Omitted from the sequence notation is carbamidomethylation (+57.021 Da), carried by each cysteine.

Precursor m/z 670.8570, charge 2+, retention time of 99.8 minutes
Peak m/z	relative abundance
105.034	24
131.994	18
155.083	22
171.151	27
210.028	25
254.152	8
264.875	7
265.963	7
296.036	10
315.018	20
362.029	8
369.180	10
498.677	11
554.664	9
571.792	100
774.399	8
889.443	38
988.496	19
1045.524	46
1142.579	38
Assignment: VVPGVDEDELLR - 0.90
Mods: none
Monoisotopic mass: 1339.6983 Da
Error: +0.8 ppm
Intensity explained: 70%
Backbone bonds with an ion: 5 of 11
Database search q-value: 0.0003
Neutral mass: 1339.699 Da
Order not fixed by the main ion series: E7-R12
Marked peaks: 155.083 int PG, 171.151 a(2), 254.152 int VPG, 369.180 int PGVD, 571.792 y(10)++, 774.399 y(6), 889.443 y(7), 988.496 y(8), 1045.524 y(9), 1142.579 y(10)

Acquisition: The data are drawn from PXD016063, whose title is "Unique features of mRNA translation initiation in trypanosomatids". The study's record names Leishmania tarentolae and Trypanosoma cruzi strain CL Brener. The digesting enzyme was trypsin. Mass spectrometer used: Q Exactive.